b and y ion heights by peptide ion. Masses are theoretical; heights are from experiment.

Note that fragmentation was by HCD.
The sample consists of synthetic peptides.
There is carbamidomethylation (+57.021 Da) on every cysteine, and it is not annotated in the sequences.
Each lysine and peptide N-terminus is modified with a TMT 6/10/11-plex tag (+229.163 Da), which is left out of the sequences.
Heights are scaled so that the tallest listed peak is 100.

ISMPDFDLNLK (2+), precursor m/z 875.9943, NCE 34
343.254 100 b(1)
376.276 76 y(1)
430.286 94 b(2)
489.360 29 y(2)
561.327 88 b(3)
603.403 24 y(3)
716.487 53 y(4)
773.406 35 b(5)
831.514 12 y(5)
978.582 24 y(6)
1035.502 24 b(7)
1190.662 35 y(8)
1262.629 6 b(9)
1408.734 12 y(10)

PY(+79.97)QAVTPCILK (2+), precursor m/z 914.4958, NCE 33
327.223 2 b(1)
376.276 63 y(1)
489.360 31 y(2)
570.253 11 b(2)
602.444 9 y(3)
698.311 21 b(3)
762.474 5 y(4)
769.348 29 b(4)
859.527 100 y(5)
868.417 45 b(5)
960.575 47 y(6)
969.464 29 b(6)
1059.643 17 y(7)
1130.681 10 y(8)
1226.548 5 b(8)
1258.739 5 y(9)
1339.632 6 b(9)
1452.716 12 b(10)
1501.769 2 y(10)

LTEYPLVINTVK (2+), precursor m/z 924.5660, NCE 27
343.254 43 b(1)
376.276 55 y(1)
444.302 19 b(2)
475.344 16 y(2)
556.866 4 y(8)²⁺
573.345 66 b(3)
576.392 15 y(3)
638.397 5 y(9)²⁺
690.435 29 y(4)
736.408 100 b(4)
803.519 31 y(5)
833.461 5 b(5)
946.545 14 b(6)
1045.613 24 b(7)
1112.724 71 y(8)
1158.697 14 b(8)
1275.787 22 y(9)
1404.830 7 y(10)
1472.856 8 b(11)
1505.878 14 y(11)

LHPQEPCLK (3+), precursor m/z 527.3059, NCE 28
240.660 2 b(2)²⁺
289.187 2 b(3)²⁺
325.199 5 y(3)²⁺
343.254 17 b(1)
353.216 40 b(4)²⁺
373.725 65 y(4)²⁺
376.276 26 y(1)
417.737 70 b(5)²⁺
438.247 2 y(5)²⁺
466.264 5 b(6)²⁺
480.313 100 b(2)
489.360 21 y(2)
546.279 5 b(7)²⁺
550.802 30 y(7)²⁺
577.366 1 b(3)
649.390 13 y(3)
705.424 7 b(4)
746.443 65 y(4)
834.467 18 b(5)
875.486 10 y(5)

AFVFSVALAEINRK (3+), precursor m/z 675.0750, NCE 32
266.692 3 y(2)²⁺
301.207 100 b(1)
323.714 6 y(3)²⁺
376.276 58 y(1)
380.256 97 y(4)²⁺
444.777 6 y(5)²⁺
448.276 67 b(2)
480.295 15 y(6)²⁺
536.837 15 y(7)²⁺
547.344 67 b(3)
572.356 24 y(8)²⁺
621.890 15 y(9)²⁺
646.420 15 y(3)
665.406 64 y(10)²⁺
694.413 33 b(4)
738.940 100 y(11)²⁺
759.504 15 y(4)
781.445 45 b(5)
788.475 58 y(12)²⁺
824.475 21 b(13)²⁺
862.009 100 y(13)²⁺
880.513 27 b(6)
888.546 21 y(5)
951.550 67 b(7)
959.584 36 y(6)
1064.634 15 b(8)
1072.668 18 y(7)
1135.671 9 b(9)
1143.705 21 y(8)
1242.773 6 y(9)
1264.714 15 b(10)
1329.805 9 y(10)
1476.874 6 y(11)

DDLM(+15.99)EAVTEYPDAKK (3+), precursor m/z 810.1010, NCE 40
345.197 28 b(1)
367.270 3 y(2)²⁺
376.276 55 y(1)
402.789 75 y(3)²⁺
460.224 100 b(2)
460.302 4 y(4)²⁺
508.829 47 y(5)²⁺
573.308 57 b(3)
590.361 26 y(6)²⁺
654.882 10 y(7)²⁺
705.406 11 y(8)²⁺
720.344 18 b(4)
733.534 11 y(2)
754.940 4 y(9)²⁺
790.458 5 y(10)²⁺
804.571 40 y(3)
849.386 23 b(5)
919.598 12 y(4)
920.423 23 b(6)
928.497 4 y(12)²⁺
1016.650 72 y(5)
1019.492 6 b(7)
1179.714 18 y(6)
1308.756 6 y(7)
1409.804 11 y(8)
1508.872 3 y(9)